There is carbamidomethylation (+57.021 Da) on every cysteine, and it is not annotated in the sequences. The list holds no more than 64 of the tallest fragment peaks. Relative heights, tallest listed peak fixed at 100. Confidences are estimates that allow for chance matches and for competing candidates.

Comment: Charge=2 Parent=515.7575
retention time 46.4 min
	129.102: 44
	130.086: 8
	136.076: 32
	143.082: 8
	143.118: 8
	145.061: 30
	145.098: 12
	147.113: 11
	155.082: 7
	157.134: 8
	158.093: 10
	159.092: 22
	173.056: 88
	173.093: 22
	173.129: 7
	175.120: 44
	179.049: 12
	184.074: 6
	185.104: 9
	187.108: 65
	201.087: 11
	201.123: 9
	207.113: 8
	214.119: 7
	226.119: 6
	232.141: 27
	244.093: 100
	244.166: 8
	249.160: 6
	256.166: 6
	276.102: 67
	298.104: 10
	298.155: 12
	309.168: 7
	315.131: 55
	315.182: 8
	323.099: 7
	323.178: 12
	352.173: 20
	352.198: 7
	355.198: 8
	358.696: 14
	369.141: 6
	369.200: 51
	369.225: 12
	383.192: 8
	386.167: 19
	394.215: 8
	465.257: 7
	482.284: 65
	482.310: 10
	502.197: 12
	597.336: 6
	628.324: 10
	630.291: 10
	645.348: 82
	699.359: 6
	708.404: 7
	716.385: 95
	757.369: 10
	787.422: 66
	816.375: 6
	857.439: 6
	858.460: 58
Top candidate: [+43.0058]-EAAAYLHGR [99%]
Theoretical neutral mass: 1029.4992 Da; Intensity explained: 64%; Protein match: Alanine--glyoxylate aminotransferase (AGXT, P21549); Residues: 293-301; Species: Homo sapiens; Measured neutral mass: 1029.500 Da; Order taken from the database: none
Annotation: 175.12 [y1]; 232.14 [y2]; 369.20 [y3]; 482.28 [y4]; 645.35 [y5]; 323.18 [y5++]; 716.39 [y6]; 358.70 [y6++]; 787.42 [y7]; 394.22 [y7++]; 858.46 [y8]; 173.06 [b1]; 244.09 [b2]; 315.13 [b3]; 386.17 [b4]; 158.09 [y1-NH3]; 352.17 [y3-NH3]; 465.26 [y4-NH3]; 628.32 [y5-NH3]; 699.36 [y6-NH3]; 145.06 [a1]; 143.08 [internal-AA]; 214.12 [internal-AAA]; 136.08 [imm(Y)]

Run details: The sample material stems from Homo sapiens. Sample details: clinical group: histologically normal; time: fetal; material: liver; extract: basic reversed-phase peptide fractionation; method: basic reversed-phase fractionation, LTQ Orbitrap Elite; fraction: 12. The protease here was trypsin. Peptides were fragmented with HCD.